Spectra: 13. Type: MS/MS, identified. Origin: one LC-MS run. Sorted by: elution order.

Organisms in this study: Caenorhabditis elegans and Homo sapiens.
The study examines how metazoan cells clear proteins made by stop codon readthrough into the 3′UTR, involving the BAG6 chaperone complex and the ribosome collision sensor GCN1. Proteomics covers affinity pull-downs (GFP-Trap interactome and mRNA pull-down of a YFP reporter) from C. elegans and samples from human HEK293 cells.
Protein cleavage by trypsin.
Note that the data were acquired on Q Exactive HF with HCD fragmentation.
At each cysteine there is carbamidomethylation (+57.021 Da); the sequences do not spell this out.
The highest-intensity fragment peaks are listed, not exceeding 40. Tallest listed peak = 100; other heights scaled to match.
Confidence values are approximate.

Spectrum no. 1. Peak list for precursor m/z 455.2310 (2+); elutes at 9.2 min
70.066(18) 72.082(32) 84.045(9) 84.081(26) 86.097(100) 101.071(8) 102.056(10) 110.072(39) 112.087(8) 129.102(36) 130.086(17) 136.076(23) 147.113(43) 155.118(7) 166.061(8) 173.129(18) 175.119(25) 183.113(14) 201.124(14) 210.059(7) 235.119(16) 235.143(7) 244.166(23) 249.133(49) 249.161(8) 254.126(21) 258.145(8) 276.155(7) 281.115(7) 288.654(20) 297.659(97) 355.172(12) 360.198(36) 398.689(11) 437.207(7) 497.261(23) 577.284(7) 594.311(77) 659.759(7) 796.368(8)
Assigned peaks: [(70.066, "imm P"), (84.045, "imm Q-NH3"), (86.097, "imm L/I"), (101.071, "imm Q"), (110.072, "imm H"), (112.087, "imm R-NH3"), (173.129, "a2"), (175.119, "y1"), (183.113, "b2-H2O"), (201.124, "b2"), (235.119, "PH internal"), (249.133, "y4^2"), (297.659, "y5^2"), (355.172, "y6^2"), (360.198, "y3"), (398.689, "y7^2"), (497.261, "y4"), (577.284, "y5-NH3"), (594.311, "y5"), (796.368, "y7")]
Ranked matches:
1. LSDPHGQR	99%
Modified residues: none; Chemical formula: C37H60N14O13; Bond coverage: 6 of 7; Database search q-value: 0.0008

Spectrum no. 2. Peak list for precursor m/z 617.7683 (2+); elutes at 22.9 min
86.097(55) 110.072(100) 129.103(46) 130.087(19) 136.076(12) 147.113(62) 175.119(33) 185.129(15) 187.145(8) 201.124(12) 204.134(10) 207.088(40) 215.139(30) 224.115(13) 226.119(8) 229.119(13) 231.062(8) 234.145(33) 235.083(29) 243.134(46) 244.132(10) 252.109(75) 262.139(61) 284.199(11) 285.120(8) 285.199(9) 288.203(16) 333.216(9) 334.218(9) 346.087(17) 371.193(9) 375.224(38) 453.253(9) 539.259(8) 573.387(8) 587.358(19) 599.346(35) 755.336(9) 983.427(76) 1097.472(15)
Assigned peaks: [(110.072, "imm H"), (136.076, "imm Y"), (175.119, "y1"), (224.115, "a2"), (235.083, "b2-NH3"), (252.109, "b2"), (539.259, "y4"), (755.336, "y6"), (983.427, "y8"), (1097.472, "y9")]
Ranked matches:
1. HNPMSEYNSR	99%
Modified residues: none; Chemical formula: C50H75N17O18S; Bond coverage: 5 of 9; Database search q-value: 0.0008

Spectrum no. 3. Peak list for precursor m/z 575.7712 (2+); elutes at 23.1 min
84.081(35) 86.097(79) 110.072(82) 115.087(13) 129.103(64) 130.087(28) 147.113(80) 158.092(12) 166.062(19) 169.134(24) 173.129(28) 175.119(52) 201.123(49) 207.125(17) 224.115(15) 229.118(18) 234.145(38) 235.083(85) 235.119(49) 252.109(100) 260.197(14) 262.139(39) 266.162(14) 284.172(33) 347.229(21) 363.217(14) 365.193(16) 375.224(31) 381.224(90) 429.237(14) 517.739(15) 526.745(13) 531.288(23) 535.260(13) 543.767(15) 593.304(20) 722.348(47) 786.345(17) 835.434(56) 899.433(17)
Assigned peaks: [(86.097, "imm L/I"), (110.072, "imm H"), (158.092, "y1-NH3"), (175.119, "y1"), (224.115, "a2"), (235.083, "b2-NH3"), (252.109, "b2"), (365.193, "b3"), (543.767, "parent-CH4SO^2"), (593.304, "y5-CH4SO"), (722.348, "y6-CH4SO"), (786.345, "y6"), (835.434, "y7-CH4SO"), (899.433, "y7")]
Ranked matches:
1. NHLEAM(ox)YTR	90%
Modified residues: oxidation on M6; Chemical formula: C48H75N15O16S; Bond coverage: 3 of 8; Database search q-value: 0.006

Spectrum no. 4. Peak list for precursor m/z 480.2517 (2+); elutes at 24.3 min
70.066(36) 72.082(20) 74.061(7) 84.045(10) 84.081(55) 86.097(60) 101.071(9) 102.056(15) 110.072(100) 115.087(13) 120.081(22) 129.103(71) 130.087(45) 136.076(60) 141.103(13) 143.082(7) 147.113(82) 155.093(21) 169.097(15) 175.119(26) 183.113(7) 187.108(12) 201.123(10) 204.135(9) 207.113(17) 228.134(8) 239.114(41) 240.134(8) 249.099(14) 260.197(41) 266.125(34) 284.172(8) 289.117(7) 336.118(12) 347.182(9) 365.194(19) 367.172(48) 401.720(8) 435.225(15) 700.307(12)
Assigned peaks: [(72.082, "imm V"), (84.045, "imm Q-NH3"), (84.081, "imm K-NH3"), (86.097, "imm L/I"), (101.071, "imm Q"), (110.072, "imm H"), (129.103, "y1-H2O"), (130.087, "y1-NH3"), (136.076, "imm Y"), (147.113, "y1"), (228.134, "QV internal"), (249.099, "b2-NH3"), (260.197, "y2"), (266.125, "b2"), (336.118, "YGD internal"), (347.182, "b3-H2O"), (365.194, "b3"), (700.307, "b6")]
Ranked matches:
1. HQVYGDLK	99%
Modified residues: none; Chemical formula: C43H66N12O13; Bond coverage: 4 of 7; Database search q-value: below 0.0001

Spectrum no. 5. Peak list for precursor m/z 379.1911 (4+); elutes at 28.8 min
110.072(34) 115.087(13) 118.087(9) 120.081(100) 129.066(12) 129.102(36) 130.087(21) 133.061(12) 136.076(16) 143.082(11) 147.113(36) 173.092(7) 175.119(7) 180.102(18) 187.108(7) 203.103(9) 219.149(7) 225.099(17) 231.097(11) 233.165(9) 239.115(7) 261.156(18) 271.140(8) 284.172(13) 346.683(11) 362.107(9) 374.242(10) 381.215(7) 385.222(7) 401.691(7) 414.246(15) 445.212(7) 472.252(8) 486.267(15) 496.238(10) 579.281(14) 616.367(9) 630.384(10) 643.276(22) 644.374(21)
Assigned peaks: [(110.072, "imm H"), (120.081, "imm F"), (129.102, "y1-H2O"), (130.087, "y1-NH3"), (147.113, "y1"), (187.108, "a2"), (284.172, "y2"), (385.222, "y3"), (486.267, "y4")]
Ranked matches:
1. VDQSHQFSVTTHK	90%
Modified residues: none; Chemical formula: C65H100N20O22; Bond coverage: 4 of 12; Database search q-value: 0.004

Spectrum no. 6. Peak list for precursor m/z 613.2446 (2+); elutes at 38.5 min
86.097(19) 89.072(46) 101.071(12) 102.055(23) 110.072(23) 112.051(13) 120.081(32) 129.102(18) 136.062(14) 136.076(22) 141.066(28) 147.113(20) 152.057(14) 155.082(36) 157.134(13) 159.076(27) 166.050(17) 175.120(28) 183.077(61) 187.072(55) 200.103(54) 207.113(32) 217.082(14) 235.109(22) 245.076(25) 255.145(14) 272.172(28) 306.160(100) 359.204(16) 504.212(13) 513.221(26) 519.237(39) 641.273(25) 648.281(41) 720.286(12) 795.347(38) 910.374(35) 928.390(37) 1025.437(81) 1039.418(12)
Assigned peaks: [(102.055, "imm E"), (120.081, "imm F"), (159.076, "a2"), (175.120, "y1"), (187.072, "b2"), (255.145, "y2-NH3"), (272.172, "y2"), (359.204, "y3"), (519.237, "y4"), (648.281, "y5"), (795.347, "y6"), (910.374, "y7"), (1039.418, "y8")]
Ranked matches:
1. ADEDFECSPR	99%
Modified residues: only the fixed ones; Chemical formula: C49H72N14O21S; Bond coverage: 8 of 9; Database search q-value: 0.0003

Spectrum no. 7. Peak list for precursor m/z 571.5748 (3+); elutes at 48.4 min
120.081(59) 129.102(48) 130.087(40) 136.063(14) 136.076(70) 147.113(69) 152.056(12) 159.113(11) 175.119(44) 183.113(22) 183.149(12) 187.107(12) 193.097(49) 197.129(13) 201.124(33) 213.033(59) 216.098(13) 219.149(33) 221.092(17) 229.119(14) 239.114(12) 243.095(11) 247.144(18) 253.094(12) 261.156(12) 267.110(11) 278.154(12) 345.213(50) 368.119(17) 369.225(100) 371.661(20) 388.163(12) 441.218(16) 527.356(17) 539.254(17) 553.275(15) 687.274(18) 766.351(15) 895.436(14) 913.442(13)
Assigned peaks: [(129.102, "y1-H2O"), (130.087, "y1-NH3"), (136.076, "imm Y"), (147.113, "y1"), (193.097, "a2"), (221.092, "b2"), (278.154, "y2"), (368.119, "HDD internal"), (388.163, "SHY internal"), (441.218, "y3"), (687.274, "b6"), (766.351, "y6")]
Ranked matches:
1. GYVHDDMETSHYMK	90%
Modified residues: none; Chemical formula: C73H105N19O25S2; Bond coverage: 6 of 13; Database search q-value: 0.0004

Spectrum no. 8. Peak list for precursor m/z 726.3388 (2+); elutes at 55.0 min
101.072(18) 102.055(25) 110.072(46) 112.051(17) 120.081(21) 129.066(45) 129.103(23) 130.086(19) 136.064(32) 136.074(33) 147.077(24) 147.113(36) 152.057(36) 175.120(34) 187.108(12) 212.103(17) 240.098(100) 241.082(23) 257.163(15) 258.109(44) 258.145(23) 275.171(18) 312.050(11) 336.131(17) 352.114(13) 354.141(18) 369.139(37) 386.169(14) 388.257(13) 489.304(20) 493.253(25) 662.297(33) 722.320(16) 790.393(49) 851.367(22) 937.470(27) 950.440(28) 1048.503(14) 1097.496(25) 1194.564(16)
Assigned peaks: [(101.072, "imm Q"), (102.055, "a1"), (120.081, "imm F"), (129.103, "y1-H2O"), (130.086, "y1-NH3"), (147.113, "y1"), (240.098, "b2-H2O"), (241.082, "b2-NH3"), (257.163, "y2-H2O"), (258.109, "b2"), (258.145, "y2-NH3"), (275.171, "y2"), (369.139, "b3-H2O"), (386.169, "QEQ internal"), (388.257, "y3"), (489.304, "y4"), (790.393, "y7"), (937.470, "y8"), (1048.503, "y9-NH3"), (1194.564, "y10")]
Ranked matches:
1. EQEQFGDETLQK	99%
Modified residues: none; Chemical formula: C61H94N16O25; Bond coverage: 7 of 11; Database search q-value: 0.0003

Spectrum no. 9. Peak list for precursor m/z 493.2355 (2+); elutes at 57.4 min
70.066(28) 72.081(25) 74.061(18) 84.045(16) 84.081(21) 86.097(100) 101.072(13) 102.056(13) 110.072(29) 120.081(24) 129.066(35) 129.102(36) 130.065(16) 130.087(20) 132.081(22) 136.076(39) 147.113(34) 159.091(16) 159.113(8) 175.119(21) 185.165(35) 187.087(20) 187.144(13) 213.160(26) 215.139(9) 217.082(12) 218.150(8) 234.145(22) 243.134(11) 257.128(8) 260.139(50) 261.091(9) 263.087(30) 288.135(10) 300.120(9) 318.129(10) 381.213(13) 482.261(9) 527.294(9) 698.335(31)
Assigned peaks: [(74.061, "a1"), (84.045, "imm E-H2O"), (84.081, "imm K-NH3"), (102.056, "imm E"), (120.081, "imm F"), (129.102, "y1-H2O"), (130.087, "y1-NH3"), (147.113, "y1"), (159.091, "imm W"), (234.145, "y2"), (260.139, "a2"), (288.135, "b2"), (300.120, "SET-H2O internal"), (318.129, "SET internal"), (381.213, "y3"), (482.261, "y4"), (698.335, "y6")]
Ranked matches:
1. TWSETFSK	99%
Modified residues: none; Chemical formula: C45H64N10O15; Bond coverage: 5 of 7; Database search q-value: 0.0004

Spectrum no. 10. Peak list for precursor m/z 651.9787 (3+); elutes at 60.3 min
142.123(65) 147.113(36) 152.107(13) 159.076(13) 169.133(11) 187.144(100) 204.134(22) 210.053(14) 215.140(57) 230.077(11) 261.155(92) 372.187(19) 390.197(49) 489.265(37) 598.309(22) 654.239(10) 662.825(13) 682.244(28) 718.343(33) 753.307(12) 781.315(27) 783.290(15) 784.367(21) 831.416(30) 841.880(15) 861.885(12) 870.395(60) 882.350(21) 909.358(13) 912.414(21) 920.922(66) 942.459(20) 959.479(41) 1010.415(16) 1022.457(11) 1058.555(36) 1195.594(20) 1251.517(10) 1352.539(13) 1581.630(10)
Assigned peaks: [(147.113, "y1"), (159.076, "TG internal"), (187.144, "a2"), (204.134, "y2"), (215.140, "b2"), (230.077, "DN internal"), (261.155, "y3"), (372.187, "y4-H2O"), (390.197, "y4"), (489.265, "y5"), (598.309, "y11^2"), (662.825, "y12^2"), (718.343, "y7"), (784.367, "y14^2"), (831.416, "y8"), (841.880, "y15^2"), (861.885, "y16-NH3^2"), (870.395, "y16^2"), (912.414, "y17-NH3^2"), (920.922, "y17^2"), (942.459, "y9-NH3"), (959.479, "y9"), (1058.555, "y10"), (1195.594, "y11")]
Ranked matches:
1. ITGDNEEHVQLNDVEGGK	99%
Modified residues: none; Chemical formula: C80H128N24O33; Bond coverage: 15 of 17; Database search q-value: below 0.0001

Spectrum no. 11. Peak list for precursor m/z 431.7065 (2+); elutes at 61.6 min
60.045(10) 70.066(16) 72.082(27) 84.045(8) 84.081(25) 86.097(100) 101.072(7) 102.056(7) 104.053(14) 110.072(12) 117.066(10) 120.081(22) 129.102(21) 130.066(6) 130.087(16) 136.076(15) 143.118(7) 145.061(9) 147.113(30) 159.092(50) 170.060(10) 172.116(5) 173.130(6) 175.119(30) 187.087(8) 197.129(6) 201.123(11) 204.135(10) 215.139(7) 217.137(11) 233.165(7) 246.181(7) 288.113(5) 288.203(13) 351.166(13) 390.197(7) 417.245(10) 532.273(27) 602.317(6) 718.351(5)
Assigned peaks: [(60.045, "a1"), (84.045, "imm E-H2O"), (86.097, "imm L/I"), (102.056, "imm E"), (117.066, "a2"), (145.061, "b2"), (159.092, "imm W"), (175.119, "y1"), (288.203, "y2"), (351.166, "y5-NH3^2"), (417.245, "y3"), (532.273, "y4"), (718.351, "y5")]
Ranked matches:
1. SGWDELR	99%
Modified residues: none; Chemical formula: C37H55N11O13; Bond coverage: 5 of 6; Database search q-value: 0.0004

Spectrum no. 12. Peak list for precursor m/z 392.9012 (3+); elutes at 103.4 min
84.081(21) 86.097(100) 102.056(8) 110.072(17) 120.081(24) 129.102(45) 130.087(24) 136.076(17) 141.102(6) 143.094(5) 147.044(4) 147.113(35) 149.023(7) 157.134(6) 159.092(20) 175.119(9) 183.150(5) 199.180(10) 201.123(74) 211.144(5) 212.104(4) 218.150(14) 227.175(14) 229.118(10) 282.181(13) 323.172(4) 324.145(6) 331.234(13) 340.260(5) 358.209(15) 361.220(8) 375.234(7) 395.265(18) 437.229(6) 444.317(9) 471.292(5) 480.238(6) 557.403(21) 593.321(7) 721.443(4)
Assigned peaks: [(84.081, "imm K-NH3"), (86.097, "imm L/I"), (110.072, "imm H"), (129.102, "y1-H2O"), (130.087, "y1-NH3"), (147.113, "y1"), (159.092, "imm W"), (358.209, "y3"), (361.220, "y6^2"), (437.229, "WHI internal"), (471.292, "y4"), (480.238, "GVWH internal"), (593.321, "b5"), (721.443, "y6")]
Ranked matches:
1. IGVWHILPNK	99%
Modified residues: none; Chemical formula: C57H89N15O12; Bond coverage: 5 of 9; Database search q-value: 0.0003

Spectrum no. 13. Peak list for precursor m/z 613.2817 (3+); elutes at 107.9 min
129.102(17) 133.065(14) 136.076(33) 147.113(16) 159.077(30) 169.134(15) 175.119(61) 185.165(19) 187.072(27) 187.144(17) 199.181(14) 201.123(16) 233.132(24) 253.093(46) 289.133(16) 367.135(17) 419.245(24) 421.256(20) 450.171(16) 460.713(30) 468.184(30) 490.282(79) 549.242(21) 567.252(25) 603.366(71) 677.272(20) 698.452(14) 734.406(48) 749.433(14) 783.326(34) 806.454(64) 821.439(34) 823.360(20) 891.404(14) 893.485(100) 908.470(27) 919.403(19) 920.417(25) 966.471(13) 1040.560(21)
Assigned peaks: [(175.119, "y1"), (201.123, "TV internal"), (253.093, "b2"), (289.133, "y2-NH3"), (367.135, "b3"), (419.245, "y3"), (450.171, "b4-H2O"), (468.184, "b4"), (490.282, "y4"), (549.242, "b5-H2O"), (567.252, "b5"), (603.366, "y5"), (734.406, "y6"), (783.326, "b7"), (821.439, "y7"), (823.360, "b15-H2O^2"), (908.470, "y8")]
Ranked matches:
1. DHNTVTDM(ox)SSMIALMR	99%
Modified residues: oxidation on M8; Chemical formula: C73H124N22O27S3; Bond coverage: 12 of 15; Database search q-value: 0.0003